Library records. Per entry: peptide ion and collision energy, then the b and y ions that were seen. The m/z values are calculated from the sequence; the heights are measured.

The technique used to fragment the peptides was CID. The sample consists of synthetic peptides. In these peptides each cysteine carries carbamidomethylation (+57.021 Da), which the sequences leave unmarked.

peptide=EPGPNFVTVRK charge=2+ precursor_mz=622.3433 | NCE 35
227.10|1 <b2+>
284.12|1 <b3+>
303.21|5 <y2+>
375.24|3 <y6++>
381.18|1 <b4+>
402.28|3 <y3+>
432.26|2 <y7++>
480.78|4 <y8++>
495.22|1 <b5+>
503.33|13 <y4+>
509.30|46 <y9++>
549.29|6 <b10++>
557.82|100 <y10++>
602.40|9 <y5+>
642.29|1 <b6+>
741.36|2 <b7+>
749.47|6 <y6+>
842.40|1 <b8+>
863.51|1 <y7+>
941.47|1 <b9+>
960.56|1 <y8+>
1017.58|3 <y9+>
1097.57|5 <b10+>
1114.64|1 <y10+>

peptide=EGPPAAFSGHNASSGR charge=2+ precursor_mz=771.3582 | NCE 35
232.14|1 <y2+>
284.12|1 <b3+>
319.17|3 <y3+>
381.18|1 <b4+>
393.19|1 <y8++>
406.20|10 <y4+>
436.70|1 <y9++>
452.21|4 <b5+>
477.24|6 <y5+>
510.24|1 <y10++>
523.25|5 <b6+>
533.24|1 <b11++>
545.75|3 <y11++>
581.27|1 <y12++>
591.28|13 <y6+>
629.80|3 <y13++>
670.32|9 <b7+>
678.33|100 <y14++>
684.30|1 <b15++>
706.84|28 <y15++>
728.34|8 <y7+>
757.35|3 <b8+>
785.36|18 <y8+>
814.37|1 <b9+>
872.40|36 <y9+>
951.43|6 <b10+>
1019.47|39 <y10+>
1065.47|3 <b11+>
1090.50|25 <y11+>
1136.51|5 <b12+>
1161.54|6 <y12+>
1223.54|2 <b13+>
1258.59|13 <y13+>
1310.58|1 <b14+>
1367.60|1 <b15+>

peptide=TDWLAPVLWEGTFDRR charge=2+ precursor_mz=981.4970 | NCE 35
331.22|5 <y2+>
403.16|1 <b3+>
446.25|1 <y3+>
516.25|1 <b4+>
587.28|2 <b5+>
590.30|1 <y9++>
684.34|1 <b6+>
688.36|7 <y11++>
694.36|1 <y5+>
723.88|2 <y12++>
751.38|5 <y6+>
780.42|1 <y13++>
783.40|1 <b7+>
873.46|100 <y14++>
880.43|1 <y7+>
894.44|1 <b15++>
896.49|2 <b8+>
930.97|1 <y15++>
1066.51|1 <y8+>
1082.57|1 <b9+>
1179.59|1 <y9+>
1211.61|2 <b10+>
1268.63|1 <b11+>
1278.66|1 <y10+>
1369.68|1 <b12+>
1375.71|2 <y11+>
1446.75|1 <y12+>
1516.75|1 <b13+>
1559.83|1 <y13+>
1631.77|2 <b14+>
1787.88|1 <b15+>

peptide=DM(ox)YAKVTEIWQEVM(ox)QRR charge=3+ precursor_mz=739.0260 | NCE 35
230.14|1 <y3++>
263.07|11 <b2+>
313.14|1 <b5++>
331.22|1 <y2+>
353.19|4 <y5++>
413.19|2 <b7++>
426.13|15 <b3+>
459.28|1 <y3+>
481.75|3 <y7++>
497.17|7 <b4+>
534.26|4 <b9++>
574.79|12 <y8++>
606.31|5 <y4+>
625.27|5 <b5+>
627.30|3 <b10++>
631.33|14 <y9++>
695.85|12 <y10++>
705.38|13 <y5+>
724.33|31 <b6+>
746.37|27 <y11++>
755.85|4 <b12++>
795.91|90 <y12++>
805.38|3 <b13++>
825.38|6 <b7+>
834.43|7 <y6+>
859.95|89 <y13++>
878.90|4 <b14++>
895.47|78 <y14++>
942.93|5 <b15++>
954.42|7 <b8+>
962.48|3 <y7+>
977.00|100 <y15++>
1020.98|10 <b16++>
1050.52|3 <y16++>
1067.51|5 <b9+>
1148.56|1 <y8+>
1253.59|2 <b10+>
1261.65|1 <y9+>
1381.65|1 <b11+>
1510.69|1 <b12+>
1590.81|1 <y12+>
1609.76|1 <b13+>

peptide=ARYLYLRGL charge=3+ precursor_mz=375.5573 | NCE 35
132.10|1 <y1+>
173.12|1 <y3++>
189.12|2 <y2+>
196.11|1 <b3++>
228.15|2 <b2+>
229.66|17 <y4++>
252.65|7 <b4++>
311.19|37 <y5++>
334.18|47 <b5++>
345.22|25 <y3+>
391.21|27 <b3+>
449.26|1 <y7++>
458.31|100 <y4+>
468.77|9 <b7++>
497.29|5 <b8++>
504.29|39 <b4+>
527.31|1 <y8++>
621.37|25 <y5+>
667.36|10 <b5+>

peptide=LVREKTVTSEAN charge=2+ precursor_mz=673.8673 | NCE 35
204.10|2 <y2+>
213.16|2 <b2+>
333.14|2 <y3+>
364.23|1 <b6++>
369.26|11 <b3+>
413.76|3 <b7++>
420.17|7 <y4+>
425.22|1 <y8++>
464.28|8 <b8++>
489.74|6 <y9++>
498.30|18 <b4+>
507.80|10 <b9++>
521.22|18 <y5+>
567.79|10 <y10++>
572.32|43 <b10++>
607.84|100 <b11++>
617.33|10 <y11++>
620.29|9 <y6+>
626.40|37 <b5+>
721.34|6 <y7+>
727.45|13 <b6+>
826.51|74 <b7+>
849.43|5 <y8+>
927.56|29 <b8+>
978.47|6 <y9+>
1014.59|15 <b9+>
1134.57|3 <y10+>
1143.64|9 <b10+>
1214.67|4 <b11+>
1233.64|1 <y11+>

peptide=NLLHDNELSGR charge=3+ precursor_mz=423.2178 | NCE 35
160.09|1 <y3++>
175.12|1 <y1+>
216.63|3 <y4++>
228.13|11 <b2+>
232.14|3 <y2+>
239.64|1 <b4++>
281.15|1 <y5++>
297.16|1 <b5++>
319.17|27 <y3+>
338.17|1 <y6++>
341.22|1 <b3+>
354.18|1 <b6++>
395.69|1 <y7++>
432.26|13 <y4+>
464.22|2 <y8++>
475.24|10 <b8++>
478.28|1 <b4+>
518.76|2 <b9++>
520.76|100 <y9++>
547.27|1 <b10++>
561.30|1 <y5+>
577.30|4 <y10++>
593.30|1 <b5+>
675.34|1 <y6+>
707.35|1 <b6+>
790.37|1 <y7+>
836.39|4 <b7+>
949.47|1 <b8+>

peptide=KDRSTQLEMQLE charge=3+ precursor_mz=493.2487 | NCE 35
148.06|12 <y1+>
244.13|1 <b2+>
244.13|1 <b4++>
261.14|15 <y2+>
358.69|1 <b6++>
389.20|1 <y3+>
400.23|1 <b3+>
415.23|2 <b7++>
479.75|3 <b8++>
487.26|1 <b4+>
520.24|1 <y4+>
545.27|8 <b9++>
588.31|1 <b5+>
609.30|69 <b10++>
617.81|4 <y10++>
649.29|1 <y5+>
665.84|100 <b11++>
675.32|18 <y11++>
716.37|1 <b6+>
762.37|1 <y6+>
829.45|1 <b7+>
890.43|1 <y7+>
958.50|1 <b8+>
991.48|1 <y8+>
1089.54|1 <b9+>

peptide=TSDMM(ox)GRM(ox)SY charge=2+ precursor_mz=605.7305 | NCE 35
182.08|5 <y1+>
189.09|8 <b2+>
269.11|18 <y2+>
304.11|33 <b3+>
315.14|1 <y5++>
388.66|9 <y6++>
398.16|8 <b7++>
416.15|12 <y3+>
435.15|9 <b4+>
454.18|21 <y7++>
471.68|15 <b8++>
511.69|36 <y8++>
515.19|56 <b9++>
555.21|32 <y9++>
572.25|14 <y4+>
582.19|23 <b5+>
629.27|100 <y5+>
639.21|3 <b6+>
776.31|69 <y6+>
795.31|25 <b7+>
907.35|37 <y7+>
942.35|28 <b8+>
1022.37|48 <y8+>
1029.38|8 <b9+>
1109.41|3 <y9+>

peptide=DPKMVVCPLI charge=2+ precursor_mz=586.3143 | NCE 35
213.09|2 <b2+>
245.19|8 <y2+>
286.15|1 <b5++>
341.18|5 <b3+>
342.24|51 <y3+>
415.70|6 <b7++>
464.22|29 <b8++>
472.22|9 <b4+>
480.27|3 <y8++>
502.27|81 <y4+>
520.77|100 <b9++>
528.80|15 <y9++>
571.29|52 <b5+>
601.34|11 <y5+>
670.36|86 <b6+>
700.41|19 <y6+>
830.39|81 <b7+>
831.45|32 <y7+>
927.44|7 <b8+>
959.54|1 <y8+>
1040.53|17 <b9+>
1056.59|1 <y9+>

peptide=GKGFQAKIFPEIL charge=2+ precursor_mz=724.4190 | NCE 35
243.15|1 <b3+>
245.19|2 <y2+>
295.16|1 <b6++>
359.21|1 <b7++>
374.23|1 <y3+>
390.21|2 <b4+>
415.75|1 <b8++>
430.27|1 <y7++>
471.28|19 <y4+>
489.28|1 <b9++>
518.27|2 <b5+>
529.82|1 <y9++>
537.81|2 <b10++>
589.31|6 <b6+>
602.33|23 <b11++>
618.35|11 <y5+>
631.86|1 <y11++>
658.87|100 <b12++>
695.91|1 <y12++>
717.40|3 <b7+>
731.43|1 <y6+>
830.49|12 <b8+>
859.53|4 <y7+>
930.57|5 <y8+>
977.56|45 <b9+>
1058.62|4 <y9+>
1074.61|2 <b10+>
1203.65|5 <b11+>
1205.69|2 <y10+>
1262.71|7 <y11+>
1316.74|1 <b12+>

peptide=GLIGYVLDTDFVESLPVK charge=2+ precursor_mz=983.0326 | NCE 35
284.20|3 <b3+>
341.22|15 <b4+>
343.23|41 <y3+>
456.32|28 <y4+>
504.28|30 <b5+>
517.28|10 <y9++>
543.35|29 <y5+>
603.35|58 <b6+>
625.32|31 <y11++>
672.39|55 <y6+>
716.43|37 <b7+>
731.40|17 <y13++>
771.46|48 <y7+>
831.46|29 <b8+>
841.44|19 <y15++>
918.53|44 <y8+>
932.51|30 <b9+>
954.52|20 <y17++>
1033.56|22 <y9+>
1047.54|15 <b10+>
1134.60|32 <y10+>
1194.60|7 <b11+>
1249.63|86 <y11+>
1293.67|24 <b12+>
1362.72|100 <y12+>
1422.72|19 <b13+>
1461.78|32 <y13+>
1509.75|6 <b14+>
1622.83|22 <b15+>
1624.85|16 <y14+>
1681.87|4 <y15+>
1794.95|3 <y16+>
1818.95|7 <b17+>

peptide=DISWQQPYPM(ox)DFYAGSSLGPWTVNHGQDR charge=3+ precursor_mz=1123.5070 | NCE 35
316.15|1 <b3+>
413.20|1 <y7++>
418.20|1 <y3+>
475.23|2 <y4+>
502.23|2 <b4+>
605.29|3 <y10++>
612.28|6 <y5+>
630.29|12 <b5+>
633.80|8 <y11++>
690.34|4 <y12++>
726.33|5 <y6+>
733.86|3 <y13++>
758.35|24 <b6+>
777.38|4 <y14++>
805.89|15 <y15++>
825.40|3 <y7+>
841.41|15 <y16++>
855.40|3 <b7+>
922.94|6 <y17++>
926.44|5 <y8+>
996.47|18 <y18++>
1018.46|43 <b8+>
1053.98|5 <y19++>
1112.52|4 <y9+>
1115.52|1 <b9+>
1127.50|1 <y20++>
1176.03|100 <y21++>
1209.58|4 <y10+>
1257.56|14 <y22++>
1262.55|4 <b10+>
1266.60|5 <y11+>
1370.12|27 <y24++>
1377.58|3 <b11+>
1379.68|2 <y12+>
1434.15|6 <y25++>
1447.65|1 <b25++>
1466.71|1 <y13+>
1476.16|1 <b26++>
1524.65|3 <b12+>
1540.19|2 <b27++>
1553.75|1 <y14+>
1570.70|5 <y27++>
1610.77|1 <y15+>
1627.24|1 <y28++>
1681.80|2 <y16+>
1687.71|2 <b13+>
1758.75|2 <b14+>
1844.87|1 <y17+>
1902.80|1 <b16+>
1989.83|1 <b17+>
1991.94|1 <y18+>